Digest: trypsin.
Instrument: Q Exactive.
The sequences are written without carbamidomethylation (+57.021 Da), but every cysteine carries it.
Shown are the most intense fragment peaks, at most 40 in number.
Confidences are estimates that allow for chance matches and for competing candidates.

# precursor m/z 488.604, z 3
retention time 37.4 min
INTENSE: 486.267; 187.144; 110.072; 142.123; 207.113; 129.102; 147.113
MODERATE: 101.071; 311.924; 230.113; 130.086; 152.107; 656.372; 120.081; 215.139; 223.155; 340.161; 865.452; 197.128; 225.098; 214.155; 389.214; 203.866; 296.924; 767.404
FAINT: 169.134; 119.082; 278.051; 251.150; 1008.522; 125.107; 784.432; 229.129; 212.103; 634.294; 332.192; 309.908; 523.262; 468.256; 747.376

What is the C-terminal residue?
Lysine (K)

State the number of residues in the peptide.
14 residues in total.

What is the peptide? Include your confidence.
1. LTQISHQGIPGGQK, confident

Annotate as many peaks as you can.
101.07 is immonium Q, 110.07 is immonium H, 129.10 is y1-18, 130.09 is y1-17, 147.11 is y1, 187.14 is a2, 197.13 is b2-18, 212.10 is int PGG, 215.14 is b2, 225.10 is int SH, 230.11 is int TQ, 332.19 is y3, 340.16 is int PGGQ, 389.21 is y4, 486.27 is y5, 656.37 is y7, 767.40 is y8-17, 784.43 is y8, 865.45 is b8, 1008.52 is y10

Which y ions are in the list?
y1, y3, y4, y5, y7, y8 and y10.

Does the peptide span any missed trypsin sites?
The peptide contains none.